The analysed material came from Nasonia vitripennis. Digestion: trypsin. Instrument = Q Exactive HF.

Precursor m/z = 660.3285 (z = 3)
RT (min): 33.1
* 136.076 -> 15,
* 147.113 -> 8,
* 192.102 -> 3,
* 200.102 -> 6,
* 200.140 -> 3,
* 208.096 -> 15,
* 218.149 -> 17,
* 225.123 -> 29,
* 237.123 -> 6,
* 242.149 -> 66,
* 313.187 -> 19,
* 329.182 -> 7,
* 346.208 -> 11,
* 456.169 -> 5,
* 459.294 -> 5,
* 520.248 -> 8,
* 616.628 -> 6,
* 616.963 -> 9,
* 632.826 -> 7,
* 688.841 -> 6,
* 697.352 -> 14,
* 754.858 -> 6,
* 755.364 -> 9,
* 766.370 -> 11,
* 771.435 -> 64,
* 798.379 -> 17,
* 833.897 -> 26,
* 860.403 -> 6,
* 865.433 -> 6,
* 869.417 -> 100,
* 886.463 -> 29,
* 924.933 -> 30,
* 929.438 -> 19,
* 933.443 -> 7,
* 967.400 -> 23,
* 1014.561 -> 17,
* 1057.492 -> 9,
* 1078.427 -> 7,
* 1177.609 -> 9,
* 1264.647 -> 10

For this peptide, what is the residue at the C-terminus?
It is lysine (K).

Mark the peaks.
147.113 y1, 218.149 y2, 346.208 y3, 459.294 y4, 771.435 y7, 886.463 y8, 1014.561 y9, 1177.609 y10, 1264.647 y11, 632.826 y11^2+, 697.352 y12^2+, 754.858 y13^2+, 798.379 y14^2+, 833.897 y15^2+, 869.417 y16^2+, 933.443 y17^2+, 242.149 b2, 313.187 b3, 200.140 y2-H2O, 329.182 y3-NH3, 688.841 y12-NH3^2+, 860.403 y16-H2O^2+, 924.933 y17-NH3^2+, 225.123 b2-NH3, 200.102 internal QA, 136.076 Y immonium, 755.364 y13^2+ 13C

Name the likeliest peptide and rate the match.
- LQAASDESYKDPTNLQAK (99%)

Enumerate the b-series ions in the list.
b2 and b3.

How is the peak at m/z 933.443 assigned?
The ion y17^2+ gives the peak at m/z 933.443; it corresponds to the last 17 residues (QAASDESYKDPTNLQAK), charge 2+.

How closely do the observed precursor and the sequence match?
A theoretical m/z of 660.3287 puts the error at -0.3 ppm.